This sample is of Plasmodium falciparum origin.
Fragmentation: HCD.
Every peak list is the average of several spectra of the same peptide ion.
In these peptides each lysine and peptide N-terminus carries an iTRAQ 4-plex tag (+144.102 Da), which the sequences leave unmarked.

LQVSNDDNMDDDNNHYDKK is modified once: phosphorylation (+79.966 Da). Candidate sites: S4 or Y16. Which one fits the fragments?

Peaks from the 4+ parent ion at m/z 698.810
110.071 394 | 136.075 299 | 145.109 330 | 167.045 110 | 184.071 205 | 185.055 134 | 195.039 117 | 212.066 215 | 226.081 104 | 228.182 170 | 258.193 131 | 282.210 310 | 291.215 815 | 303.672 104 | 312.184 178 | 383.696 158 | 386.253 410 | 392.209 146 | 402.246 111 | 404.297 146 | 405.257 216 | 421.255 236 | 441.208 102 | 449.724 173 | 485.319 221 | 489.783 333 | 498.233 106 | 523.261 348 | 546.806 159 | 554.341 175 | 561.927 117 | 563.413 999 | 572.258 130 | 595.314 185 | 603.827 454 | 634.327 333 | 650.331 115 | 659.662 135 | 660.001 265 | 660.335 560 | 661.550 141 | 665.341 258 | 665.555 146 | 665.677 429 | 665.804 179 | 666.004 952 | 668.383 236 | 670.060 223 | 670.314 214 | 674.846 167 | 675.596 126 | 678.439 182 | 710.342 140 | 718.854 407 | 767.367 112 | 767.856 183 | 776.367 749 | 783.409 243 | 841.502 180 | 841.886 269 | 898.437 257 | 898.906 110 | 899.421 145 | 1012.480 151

A fit to y7++ at 603.827, y9++ at 718.854 and y10++ at 776.367 is obtained with S4 and not with Y16. The site is S4, and the peptide is written LQVS(+79.97)NDDNMDDDNNHYDKK.

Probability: 0.99
What each peak is: Imm-H 110.071, Imm-Y 136.075, intact tag 145.109, b1 258.193, y2++ 282.210, y1 291.215, b2 386.253, y4++ 421.255, b3 485.319, y5++ 489.783, y6++ 546.806, b4-H3PO4 554.341, y2 563.413, y7-NH3++ 595.314, y7++ 603.827, b5-H3PO4 668.383, y3 678.439, y9-NH3++ 710.342, y9++ 718.854, y10-H2O++ 767.367, y10-NH3++ 767.856, y10++ 776.367, b6-H3PO4 783.409, y4 841.502, y11++ 841.886, b7-H3PO4 898.437, y12++ 898.906, y12++ M+1 899.421, b8-H3PO4 1012.480